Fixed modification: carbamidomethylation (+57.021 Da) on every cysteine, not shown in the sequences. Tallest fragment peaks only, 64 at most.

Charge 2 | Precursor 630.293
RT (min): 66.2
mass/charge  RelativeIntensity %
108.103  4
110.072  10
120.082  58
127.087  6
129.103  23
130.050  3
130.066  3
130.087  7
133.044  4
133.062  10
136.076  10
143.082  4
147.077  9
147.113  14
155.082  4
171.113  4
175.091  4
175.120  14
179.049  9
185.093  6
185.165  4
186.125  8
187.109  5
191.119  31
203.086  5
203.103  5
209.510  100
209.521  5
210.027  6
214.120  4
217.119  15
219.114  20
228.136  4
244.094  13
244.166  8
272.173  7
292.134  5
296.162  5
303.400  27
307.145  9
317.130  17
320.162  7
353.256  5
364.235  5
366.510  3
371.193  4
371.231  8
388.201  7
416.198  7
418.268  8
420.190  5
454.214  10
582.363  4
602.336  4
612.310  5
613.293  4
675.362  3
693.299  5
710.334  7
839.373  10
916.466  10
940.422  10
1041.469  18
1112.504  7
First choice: FATTEQQFCK
Confidence in the match: confident, 99%
Alternatives: none
Monoisotopic mass: 1258.5652 Da
Share of listed intensity explained: 37%
Bond coverage: 8 of 9
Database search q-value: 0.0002
Precursor neutral mass: 1258.571 Da
Marked peaks:
120.08 imm F
129.10 y1-H2O
130.09 y1-NH3
133.04 imm C(cam)
147.11 y1
191.12 a2
219.11 b2
307.15 y2
320.16 b3
420.19 y6^2
454.21 y3
693.30 y5-NH3
710.33 y5
839.37 y6
940.42 y7
1041.47 y8
1112.50 y9

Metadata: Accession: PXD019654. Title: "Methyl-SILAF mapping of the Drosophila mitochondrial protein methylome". Sample source (organism): Drosophila melanogaster. Cleaved with trypsin. The fragments were produced by HCD.